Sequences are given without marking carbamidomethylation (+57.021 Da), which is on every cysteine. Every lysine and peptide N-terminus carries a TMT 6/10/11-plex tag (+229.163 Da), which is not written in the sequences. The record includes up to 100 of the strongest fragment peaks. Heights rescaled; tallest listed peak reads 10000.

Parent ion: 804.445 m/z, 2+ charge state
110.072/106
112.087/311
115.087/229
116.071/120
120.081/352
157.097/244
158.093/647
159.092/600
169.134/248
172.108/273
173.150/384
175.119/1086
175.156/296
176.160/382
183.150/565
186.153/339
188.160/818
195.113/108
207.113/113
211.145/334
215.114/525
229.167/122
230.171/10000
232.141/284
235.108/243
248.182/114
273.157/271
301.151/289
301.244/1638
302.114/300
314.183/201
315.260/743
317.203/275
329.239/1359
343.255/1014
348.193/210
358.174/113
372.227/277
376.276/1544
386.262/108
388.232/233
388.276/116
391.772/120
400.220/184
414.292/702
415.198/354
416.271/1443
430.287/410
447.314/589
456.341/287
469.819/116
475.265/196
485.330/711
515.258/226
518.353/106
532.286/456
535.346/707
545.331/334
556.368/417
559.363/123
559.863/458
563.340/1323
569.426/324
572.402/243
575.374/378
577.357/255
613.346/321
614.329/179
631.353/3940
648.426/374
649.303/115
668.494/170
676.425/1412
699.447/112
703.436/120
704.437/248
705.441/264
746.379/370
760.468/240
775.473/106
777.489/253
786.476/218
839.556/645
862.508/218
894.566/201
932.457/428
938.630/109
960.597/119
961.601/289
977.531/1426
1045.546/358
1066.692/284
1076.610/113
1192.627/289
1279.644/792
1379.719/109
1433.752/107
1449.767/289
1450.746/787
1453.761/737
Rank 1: VSFLWDVGSGVGR, probability 99%
PTMs: only the fixed ones
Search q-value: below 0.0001
Measured neutral mass: 1606.875 Da
Residues whose order the peaks leave open: G10-V11
Interpreted peaks: 112.087 -> imm. R-NH3; 120.081 -> imm. F; 157.097 -> internal VG; 158.093 -> y1-NH3; 159.092 -> imm. W; 175.119 -> y1; 207.113 -> internal SF-CO; 215.114 -> y2-NH3; 230.171 -> cleaved tag; 232.141 -> y2; 235.108 -> internal SF; 301.151 -> internal VGSG; 301.244 -> a1; 302.114 -> internal WD; 314.183 -> y3-NH3; 329.239 -> b1; 348.193 -> internal SFL; 388.232 -> y4; 388.276 -> a2; 415.198 -> internal LWD; 416.271 -> b2; 475.265 -> y5; 515.258 -> y6-NH3; 532.286 -> y6; 535.346 -> a3; 545.331 -> b3-H2O; 563.340 -> b3; 613.346 -> y7-H2O; 614.329 -> y7-NH3; 631.353 -> y7; 648.426 -> a4; 676.425 -> b4; 746.379 -> y8; 862.508 -> b5; 932.457 -> y9; 977.531 -> b6; 1045.546 -> y10; 1076.610 -> b7; 1279.644 -> y12; 1433.752 -> b12

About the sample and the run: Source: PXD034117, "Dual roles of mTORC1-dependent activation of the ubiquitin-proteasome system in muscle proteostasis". The origin of the sample is Mus musculus. Enzyme: trypsin. Instrument = Q Exactive HF.